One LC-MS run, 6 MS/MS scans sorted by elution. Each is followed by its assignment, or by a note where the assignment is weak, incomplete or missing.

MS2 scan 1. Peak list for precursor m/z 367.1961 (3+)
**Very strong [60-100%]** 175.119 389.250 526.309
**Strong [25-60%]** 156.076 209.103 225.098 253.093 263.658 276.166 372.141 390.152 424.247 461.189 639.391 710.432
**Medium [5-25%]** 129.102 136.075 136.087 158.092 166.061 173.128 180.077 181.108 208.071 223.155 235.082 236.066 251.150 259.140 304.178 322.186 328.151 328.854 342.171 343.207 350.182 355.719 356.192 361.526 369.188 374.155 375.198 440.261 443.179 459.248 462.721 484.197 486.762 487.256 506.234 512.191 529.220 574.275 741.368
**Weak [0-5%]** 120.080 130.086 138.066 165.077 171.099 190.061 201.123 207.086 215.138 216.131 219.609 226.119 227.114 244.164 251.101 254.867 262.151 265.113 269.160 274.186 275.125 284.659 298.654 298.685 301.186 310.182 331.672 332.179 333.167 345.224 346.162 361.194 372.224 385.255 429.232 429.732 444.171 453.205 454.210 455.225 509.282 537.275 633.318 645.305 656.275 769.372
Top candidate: DHHALHLTR - very strong
Calculated monoisotopic mass: 1098.5683 Da; Protein: Methylcrotonoyl-CoA carboxylase beta chain, mitochondrial (MCCC2, Q9HCC0); Protein positions: 280-288
What each peak is: [(389.250, "y3"), (175.119, "y1"), (526.309, "y4"), (263.658, "y4²⁺"), (253.093, "b2"), (424.247, "y7²⁺"), (639.391, "y5"), (276.166, "y2"), (209.103, "internal HA"), (461.189, "b4"), (710.432, "y6"), (225.098, "a2"), (390.152, "b3"), (372.141, "b3-H2O"), (181.108, "internal HA-CO"), (251.150, "internal LH"), (328.854, "y8³⁺"), (322.186, "internal HAL"), (443.179, "b4-H2O"), (459.248, "internal HHAL"), (223.155, "internal LH-CO"), (158.092, "y1-NH3"), (259.140, "y2-NH3"), (235.082, "b2-H2O"), (574.275, "b5"), (355.719, "y6²⁺"), (509.282, "y4-NH3"), (275.125, "internal HH"), (372.224, "y3-NH3"), (361.194, "precursor-H2O³⁺"), (346.162, "internal HHA"), (215.138, "internal LT")]

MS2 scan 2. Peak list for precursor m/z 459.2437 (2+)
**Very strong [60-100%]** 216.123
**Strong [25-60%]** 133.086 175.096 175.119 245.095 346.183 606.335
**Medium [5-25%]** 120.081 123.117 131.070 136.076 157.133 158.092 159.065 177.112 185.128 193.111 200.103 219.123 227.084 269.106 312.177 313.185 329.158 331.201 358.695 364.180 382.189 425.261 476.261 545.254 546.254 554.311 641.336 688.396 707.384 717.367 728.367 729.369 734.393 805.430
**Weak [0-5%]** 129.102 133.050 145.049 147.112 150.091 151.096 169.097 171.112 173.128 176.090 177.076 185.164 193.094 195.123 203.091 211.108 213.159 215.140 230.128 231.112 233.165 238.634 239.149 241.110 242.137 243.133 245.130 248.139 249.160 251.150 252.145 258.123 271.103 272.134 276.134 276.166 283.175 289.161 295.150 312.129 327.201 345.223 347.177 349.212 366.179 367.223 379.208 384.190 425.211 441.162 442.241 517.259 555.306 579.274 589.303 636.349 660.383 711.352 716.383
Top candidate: SLYELHR - strong
Calculated monoisotopic mass: 916.4767 Da; Protein: E3 ubiquitin-protein ligase RING1 (RING1, Q06587); Protein positions: 17-23
What each peak is: [(175.119, "y1"), (136.076, "imm(Y)"), (717.367, "y5"), (425.261, "y3"), (312.177, "y2"), (158.092, "y1-NH3"), (295.150, "y2-NH3"), (173.128, "a2")]

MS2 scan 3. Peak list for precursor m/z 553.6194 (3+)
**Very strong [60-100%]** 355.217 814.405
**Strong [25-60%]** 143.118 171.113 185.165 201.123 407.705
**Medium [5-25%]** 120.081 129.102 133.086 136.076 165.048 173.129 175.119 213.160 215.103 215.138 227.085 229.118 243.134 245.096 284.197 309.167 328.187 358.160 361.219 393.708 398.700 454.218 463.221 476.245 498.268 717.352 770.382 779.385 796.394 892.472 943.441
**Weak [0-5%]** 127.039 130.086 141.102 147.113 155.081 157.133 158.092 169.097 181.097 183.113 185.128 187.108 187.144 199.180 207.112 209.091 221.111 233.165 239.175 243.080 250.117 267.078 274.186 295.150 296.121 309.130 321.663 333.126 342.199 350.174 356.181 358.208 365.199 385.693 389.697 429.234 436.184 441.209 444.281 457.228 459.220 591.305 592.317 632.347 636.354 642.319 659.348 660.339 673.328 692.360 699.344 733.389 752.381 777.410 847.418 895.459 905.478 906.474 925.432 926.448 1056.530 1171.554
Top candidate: unknown

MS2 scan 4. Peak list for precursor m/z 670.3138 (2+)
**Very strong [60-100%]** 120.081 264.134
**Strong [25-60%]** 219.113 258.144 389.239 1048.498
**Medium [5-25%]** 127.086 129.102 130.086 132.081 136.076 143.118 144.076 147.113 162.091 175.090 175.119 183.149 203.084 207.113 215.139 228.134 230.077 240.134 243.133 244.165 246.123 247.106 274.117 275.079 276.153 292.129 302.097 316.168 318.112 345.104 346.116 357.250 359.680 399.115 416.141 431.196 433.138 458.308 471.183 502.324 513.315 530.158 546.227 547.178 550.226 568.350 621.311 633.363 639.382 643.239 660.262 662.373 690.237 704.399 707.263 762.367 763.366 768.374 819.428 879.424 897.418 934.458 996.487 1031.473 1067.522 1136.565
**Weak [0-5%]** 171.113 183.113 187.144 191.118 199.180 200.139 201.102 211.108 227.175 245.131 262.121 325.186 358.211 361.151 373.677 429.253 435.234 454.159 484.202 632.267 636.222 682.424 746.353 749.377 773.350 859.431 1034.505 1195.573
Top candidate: (cam)-SFNDDAMLIEK - moderate
What each peak is: [(264.134, "a2"), (120.081, "imm(F)"), (1048.498, "y9"), (258.144, "y2-H2O"), (389.239, "y3"), (502.324, "y4"), (129.102, "y1-H2O"), (147.113, "y1"), (416.141, "internal NDDA"), (276.153, "y2"), (704.399, "y6"), (934.458, "y8"), (819.428, "y7"), (1031.473, "y9-NH3"), (130.086, "y1-NH3"), (433.138, "internal DDAM"), (292.129, "b2"), (318.112, "internal DAM"), (302.097, "internal DDA"), (633.363, "y5"), (431.196, "internal DAML"), (345.104, "internal NDD"), (707.263, "b6"), (690.237, "b6-NH3"), (316.168, "internal AML"), (274.117, "b2-H2O"), (636.222, "b5"), (1195.573, "y10"), (429.253, "internal AMLI")]

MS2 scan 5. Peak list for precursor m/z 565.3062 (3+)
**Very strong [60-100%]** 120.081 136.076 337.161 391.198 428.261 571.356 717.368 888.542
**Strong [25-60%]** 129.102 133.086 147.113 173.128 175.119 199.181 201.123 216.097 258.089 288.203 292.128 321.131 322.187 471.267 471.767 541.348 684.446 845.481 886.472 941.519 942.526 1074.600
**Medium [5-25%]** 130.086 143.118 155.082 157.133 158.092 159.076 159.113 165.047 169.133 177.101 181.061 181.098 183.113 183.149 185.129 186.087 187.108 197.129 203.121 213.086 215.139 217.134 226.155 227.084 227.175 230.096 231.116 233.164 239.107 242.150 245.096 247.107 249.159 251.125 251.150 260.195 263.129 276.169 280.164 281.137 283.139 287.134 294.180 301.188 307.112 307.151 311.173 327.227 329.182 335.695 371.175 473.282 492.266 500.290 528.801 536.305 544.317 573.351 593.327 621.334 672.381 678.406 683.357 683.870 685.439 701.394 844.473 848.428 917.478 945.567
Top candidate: LSQYQE(cam)PLHLPGVR - weak; or LSQYQEPLH(cam)LPGVR - very weak
The fragments leave the site open.
What each peak is under the best match: [(428.261, "y4"), (888.542, "y8"), (136.076, "imm(Y)"), (175.119, "y1"), (173.128, "a2"), (541.348, "y5"), (1074.600, "y9"), (201.123, "b2"), (311.173, "b3-H2O"), (683.357, "y11²⁺"), (528.801, "y9-H2O²⁺"), (678.406, "y6"), (593.327, "y10-NH3²⁺"), (301.188, "a3"), (158.092, "y1-NH3"), (329.182, "b3"), (183.113, "b2-H2O")]

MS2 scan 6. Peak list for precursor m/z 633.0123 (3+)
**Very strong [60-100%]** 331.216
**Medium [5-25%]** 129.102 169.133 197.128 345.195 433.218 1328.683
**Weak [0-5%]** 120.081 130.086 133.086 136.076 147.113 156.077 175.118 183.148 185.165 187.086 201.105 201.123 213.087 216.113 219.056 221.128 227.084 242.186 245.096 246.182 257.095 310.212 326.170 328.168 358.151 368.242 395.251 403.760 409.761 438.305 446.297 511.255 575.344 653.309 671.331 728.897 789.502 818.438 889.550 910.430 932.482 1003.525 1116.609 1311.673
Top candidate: MPVIKPDIANWE(cam)LSVK - weak
What each peak is: [(129.102, "y1-H2O"), (1328.683, "y11"), (818.438, "y6"), (328.168, "b3"), (932.482, "y7"), (446.297, "y4"), (147.113, "y1"), (1003.525, "y8"), (201.105, "a2"), (130.086, "y1-NH3"), (246.182, "y2"), (728.897, "y12²⁺"), (1116.609, "y9")]

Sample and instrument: The origin of the sample is Homo sapiens. Biotinylated proteins purified on Strep-Tactin beads, eluted with biotin, reduced, alkylated, trypsin digested, C18 cleanup; nanoLC C18 60-min gradient on Orbitrap Elite, DDA top20 CID in ion trap. Recorded for this sample: strain: Flp-In 293 T-REx; material: cells; genotype: BirA*-GR3KR SUMOylation-deficient glucocorticoid receptor (K277,293,703R), tetracycline-inducible; treatment: vehicle (ethanol); time: 6 h; extract: Strep-Tactin biotin pull-down. The protease here was trypsin. Which instrument and fragmentation? LTQ Orbitrap Elite and HCD.